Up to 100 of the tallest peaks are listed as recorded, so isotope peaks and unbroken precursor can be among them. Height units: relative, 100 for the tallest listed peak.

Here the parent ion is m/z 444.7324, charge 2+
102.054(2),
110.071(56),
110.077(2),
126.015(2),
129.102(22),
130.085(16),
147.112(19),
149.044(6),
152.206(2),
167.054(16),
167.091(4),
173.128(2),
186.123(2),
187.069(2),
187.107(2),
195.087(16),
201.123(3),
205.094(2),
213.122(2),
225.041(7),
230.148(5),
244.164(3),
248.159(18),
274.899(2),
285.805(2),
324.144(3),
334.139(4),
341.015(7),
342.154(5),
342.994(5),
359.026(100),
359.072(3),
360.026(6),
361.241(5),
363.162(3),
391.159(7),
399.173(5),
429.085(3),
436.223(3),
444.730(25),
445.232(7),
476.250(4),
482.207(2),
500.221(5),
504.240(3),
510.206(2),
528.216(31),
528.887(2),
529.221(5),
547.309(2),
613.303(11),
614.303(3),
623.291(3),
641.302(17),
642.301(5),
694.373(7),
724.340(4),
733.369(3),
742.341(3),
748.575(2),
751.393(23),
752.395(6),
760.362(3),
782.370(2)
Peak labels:
- immonium E, 102.054
- immonium H, 110.071
- y1-H2O+, 129.102
- y1-NH3+, 130.085
- y1+, 147.112
- a2+, 167.091
- internal GE, 187.069
- b2+, 195.087
- internal GF, 205.094
- y2-H2O+, 230.148
- y2+, 248.159
- b3-H2O+, 324.144
- internal FGE, 334.139
- b3+, 342.154
- y3+, 361.241
- internal GFGE, 391.159
- b4+, 399.173
- precursor++, 444.730
- precursor++ isotope, 445.232
- a5+, 500.221
- b5-H2O+, 510.206
- b5+, 528.216
- b5+ isotope, 529.221
- y5+, 547.309
- a6+, 613.303
- a6+ isotope, 614.303
- b6-H2O+, 623.291
- b6+, 641.302
- b6+ isotope, 642.301
- y6+, 694.373
- b7-H2O+, 724.340
- b7+, 742.341
- y7+, 751.393
- y7+ isotope, 752.395
Sequence: HGFGEITK
Certainty: 99%
Molecular formula: C40H61N11O12; Error: +0.1 ppm; Share of listed intensity explained: 63%; Backbone bonds with an ion: 7 of 7; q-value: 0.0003; From protein: 3-oxoacyl-[acyl-carrier-protein] synthase 2 (fabF, A0ABX6JJK4); Location: 31-38; Taxon: Blautia producta; Order taken from the database: none

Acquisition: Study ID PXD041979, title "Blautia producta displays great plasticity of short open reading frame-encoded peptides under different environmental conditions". The sample was taken from Blautia producta ATCC 27340 = DSM 2950. These conditions combined YCFA or BHI medium, different pH values and supplements (yeast extract, short-chain fatty acids or LPS). Full proteomes and low-molecular-weight fractions (after acidic or basic depletion of large proteins) were analysed by bottom-up proteomics, and two conditions were also analysed by top-down proteomics. Cells were lysed by freeze-thaw in guanidine buffer. Large proteins were depleted by ACN precipitation with NaCl/TFA (acidic) or TEAB (basic). Samples were trypsin-digested for bottom-up C18 nanoLC-MS/MS (Q Exactive Plus, DDA HCD) or run intact by top-down C4 LC-FAIMS-MS/MS (Orbitrap Fusion Lumos). Sample conditions: strain: DSM 2950; genome: CP039126; material: cells; time: exponential phase; medium: YCFA; extract: low-molecular-weight fraction, basic depletion (ACN/TEAB). Digestion of the proteins employed trypsin. These are HCD spectra.